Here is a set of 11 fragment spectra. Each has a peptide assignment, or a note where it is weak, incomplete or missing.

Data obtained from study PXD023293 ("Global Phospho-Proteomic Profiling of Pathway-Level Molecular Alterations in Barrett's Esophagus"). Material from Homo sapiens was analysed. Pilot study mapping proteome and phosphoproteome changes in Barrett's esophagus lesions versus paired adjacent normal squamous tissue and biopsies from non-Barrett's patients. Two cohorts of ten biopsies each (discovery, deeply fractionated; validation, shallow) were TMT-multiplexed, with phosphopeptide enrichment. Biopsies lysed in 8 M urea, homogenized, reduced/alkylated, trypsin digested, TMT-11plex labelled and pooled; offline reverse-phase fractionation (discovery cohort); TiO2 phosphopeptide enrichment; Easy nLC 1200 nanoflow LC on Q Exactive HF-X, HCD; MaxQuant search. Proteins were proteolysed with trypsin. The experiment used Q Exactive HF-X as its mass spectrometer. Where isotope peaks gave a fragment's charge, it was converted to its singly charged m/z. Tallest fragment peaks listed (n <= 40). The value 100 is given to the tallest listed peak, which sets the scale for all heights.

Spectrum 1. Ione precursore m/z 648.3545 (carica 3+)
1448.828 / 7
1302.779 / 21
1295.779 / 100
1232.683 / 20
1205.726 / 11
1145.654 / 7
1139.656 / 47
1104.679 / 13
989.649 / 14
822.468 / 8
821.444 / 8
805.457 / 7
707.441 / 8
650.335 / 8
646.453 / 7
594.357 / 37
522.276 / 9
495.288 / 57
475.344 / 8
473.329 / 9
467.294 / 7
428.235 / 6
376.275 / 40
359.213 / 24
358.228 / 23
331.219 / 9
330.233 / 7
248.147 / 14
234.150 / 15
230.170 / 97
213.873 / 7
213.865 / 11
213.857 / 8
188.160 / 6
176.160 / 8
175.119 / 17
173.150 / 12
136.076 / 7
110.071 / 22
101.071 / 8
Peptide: unidentified
Observed mass: 1942.042 Da

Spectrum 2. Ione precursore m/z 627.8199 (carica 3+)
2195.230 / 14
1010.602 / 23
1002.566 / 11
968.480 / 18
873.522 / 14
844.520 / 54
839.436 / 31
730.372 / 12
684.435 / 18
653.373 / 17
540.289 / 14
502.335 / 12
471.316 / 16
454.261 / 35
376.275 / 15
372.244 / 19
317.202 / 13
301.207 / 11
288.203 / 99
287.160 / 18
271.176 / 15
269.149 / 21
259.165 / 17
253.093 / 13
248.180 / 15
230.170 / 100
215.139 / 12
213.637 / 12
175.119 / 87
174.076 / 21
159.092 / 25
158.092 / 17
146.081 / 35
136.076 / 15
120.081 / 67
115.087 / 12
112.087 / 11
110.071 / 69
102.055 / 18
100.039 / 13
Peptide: not identified
Observed mass: 1880.438 Da

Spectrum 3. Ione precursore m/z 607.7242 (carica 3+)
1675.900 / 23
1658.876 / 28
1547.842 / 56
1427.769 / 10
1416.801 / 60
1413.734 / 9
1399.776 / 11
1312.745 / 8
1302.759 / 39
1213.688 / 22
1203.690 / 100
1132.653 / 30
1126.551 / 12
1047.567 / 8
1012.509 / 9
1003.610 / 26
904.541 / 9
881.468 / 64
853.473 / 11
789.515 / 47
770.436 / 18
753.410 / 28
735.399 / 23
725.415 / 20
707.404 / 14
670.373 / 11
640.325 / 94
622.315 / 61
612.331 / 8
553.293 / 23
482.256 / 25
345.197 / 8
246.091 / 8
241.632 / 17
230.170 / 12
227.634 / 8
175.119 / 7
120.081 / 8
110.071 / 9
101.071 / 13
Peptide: not identified
Observed mass: 1820.151 Da

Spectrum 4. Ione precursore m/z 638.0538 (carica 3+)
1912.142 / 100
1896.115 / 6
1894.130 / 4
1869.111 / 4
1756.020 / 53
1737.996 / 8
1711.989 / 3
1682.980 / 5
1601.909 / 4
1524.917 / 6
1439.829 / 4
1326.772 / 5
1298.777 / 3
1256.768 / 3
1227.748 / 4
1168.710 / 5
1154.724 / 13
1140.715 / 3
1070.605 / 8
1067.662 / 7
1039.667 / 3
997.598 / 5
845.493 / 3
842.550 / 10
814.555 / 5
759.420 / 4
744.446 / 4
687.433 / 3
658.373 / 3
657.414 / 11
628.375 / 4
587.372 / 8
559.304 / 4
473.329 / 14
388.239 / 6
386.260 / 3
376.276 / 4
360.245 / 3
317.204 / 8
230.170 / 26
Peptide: unknown
Observed mass: 1911.140 Da

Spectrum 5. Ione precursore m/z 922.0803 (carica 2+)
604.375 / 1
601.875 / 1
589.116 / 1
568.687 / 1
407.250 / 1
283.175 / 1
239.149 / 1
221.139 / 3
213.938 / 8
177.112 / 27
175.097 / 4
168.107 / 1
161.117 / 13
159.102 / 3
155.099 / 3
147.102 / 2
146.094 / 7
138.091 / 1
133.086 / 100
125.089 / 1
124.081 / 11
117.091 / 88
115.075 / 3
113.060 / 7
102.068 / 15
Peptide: unassigned
Observed mass: 1842.146 Da

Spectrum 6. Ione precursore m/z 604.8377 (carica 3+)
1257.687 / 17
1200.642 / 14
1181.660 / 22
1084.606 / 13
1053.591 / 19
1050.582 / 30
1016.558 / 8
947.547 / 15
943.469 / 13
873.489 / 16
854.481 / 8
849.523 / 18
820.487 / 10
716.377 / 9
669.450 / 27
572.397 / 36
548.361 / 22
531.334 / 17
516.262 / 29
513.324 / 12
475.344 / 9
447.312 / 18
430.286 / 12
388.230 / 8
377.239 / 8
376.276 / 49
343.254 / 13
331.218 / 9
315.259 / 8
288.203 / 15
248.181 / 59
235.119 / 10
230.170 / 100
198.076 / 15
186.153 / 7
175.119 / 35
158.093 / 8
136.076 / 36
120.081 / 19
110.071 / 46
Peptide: unknown
Observed mass: 1811.491 Da

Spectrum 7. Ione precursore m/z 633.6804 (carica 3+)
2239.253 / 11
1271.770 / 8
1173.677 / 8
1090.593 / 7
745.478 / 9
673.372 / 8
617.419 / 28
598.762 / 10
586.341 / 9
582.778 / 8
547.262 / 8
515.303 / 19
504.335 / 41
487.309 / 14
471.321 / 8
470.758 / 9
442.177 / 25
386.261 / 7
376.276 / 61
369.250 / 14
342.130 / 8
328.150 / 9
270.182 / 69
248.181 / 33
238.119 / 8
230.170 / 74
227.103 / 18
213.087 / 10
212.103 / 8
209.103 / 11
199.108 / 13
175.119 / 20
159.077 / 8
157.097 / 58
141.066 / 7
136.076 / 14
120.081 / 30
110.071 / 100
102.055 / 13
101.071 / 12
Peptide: no peptide assigned
Observed mass: 1898.019 Da

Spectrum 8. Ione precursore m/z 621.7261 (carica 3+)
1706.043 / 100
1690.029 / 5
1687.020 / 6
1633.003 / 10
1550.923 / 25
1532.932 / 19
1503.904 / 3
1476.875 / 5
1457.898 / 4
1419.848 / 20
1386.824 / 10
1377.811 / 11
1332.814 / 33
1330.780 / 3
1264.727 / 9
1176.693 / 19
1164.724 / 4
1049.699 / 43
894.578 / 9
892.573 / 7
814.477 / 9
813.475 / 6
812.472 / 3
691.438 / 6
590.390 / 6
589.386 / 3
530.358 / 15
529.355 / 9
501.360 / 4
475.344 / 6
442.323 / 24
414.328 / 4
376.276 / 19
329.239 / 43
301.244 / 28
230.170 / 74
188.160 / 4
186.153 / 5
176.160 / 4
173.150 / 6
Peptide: unassigned
Observed mass: 1862.156 Da

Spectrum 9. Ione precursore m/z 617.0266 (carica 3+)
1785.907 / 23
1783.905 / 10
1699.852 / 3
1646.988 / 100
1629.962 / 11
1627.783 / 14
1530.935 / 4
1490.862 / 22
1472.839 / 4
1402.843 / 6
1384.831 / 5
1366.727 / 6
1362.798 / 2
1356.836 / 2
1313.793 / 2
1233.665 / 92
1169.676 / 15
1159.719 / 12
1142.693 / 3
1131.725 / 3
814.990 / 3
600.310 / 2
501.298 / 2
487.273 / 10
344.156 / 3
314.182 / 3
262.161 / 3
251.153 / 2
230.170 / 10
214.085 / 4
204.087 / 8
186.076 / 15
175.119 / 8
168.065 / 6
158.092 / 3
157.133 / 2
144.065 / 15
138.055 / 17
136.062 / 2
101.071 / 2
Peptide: unknown
Observed mass: 1848.058 Da

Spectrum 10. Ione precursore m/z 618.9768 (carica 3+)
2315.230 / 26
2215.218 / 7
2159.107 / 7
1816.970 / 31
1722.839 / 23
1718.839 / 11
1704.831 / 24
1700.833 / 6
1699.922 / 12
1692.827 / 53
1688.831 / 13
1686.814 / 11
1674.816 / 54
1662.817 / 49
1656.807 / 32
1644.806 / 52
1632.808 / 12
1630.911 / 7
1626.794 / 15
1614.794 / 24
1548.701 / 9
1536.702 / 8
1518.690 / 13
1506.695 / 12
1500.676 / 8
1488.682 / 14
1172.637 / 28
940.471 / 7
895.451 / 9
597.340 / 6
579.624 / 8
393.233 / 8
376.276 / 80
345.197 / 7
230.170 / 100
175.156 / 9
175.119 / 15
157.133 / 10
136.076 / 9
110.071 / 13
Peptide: unidentified
Observed mass: 1853.909 Da

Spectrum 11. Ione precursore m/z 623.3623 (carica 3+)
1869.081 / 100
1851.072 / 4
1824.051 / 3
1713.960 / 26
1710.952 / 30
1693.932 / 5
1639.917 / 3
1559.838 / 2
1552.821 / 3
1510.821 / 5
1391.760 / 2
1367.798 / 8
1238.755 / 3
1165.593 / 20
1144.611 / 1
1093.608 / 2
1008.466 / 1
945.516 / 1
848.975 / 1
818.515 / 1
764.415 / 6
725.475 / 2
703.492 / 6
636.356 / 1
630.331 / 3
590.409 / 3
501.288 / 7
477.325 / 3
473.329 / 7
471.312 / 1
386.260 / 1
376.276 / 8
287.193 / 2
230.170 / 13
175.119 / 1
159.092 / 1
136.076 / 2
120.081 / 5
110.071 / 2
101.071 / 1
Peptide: no peptide assigned
Observed mass: 1867.065 Da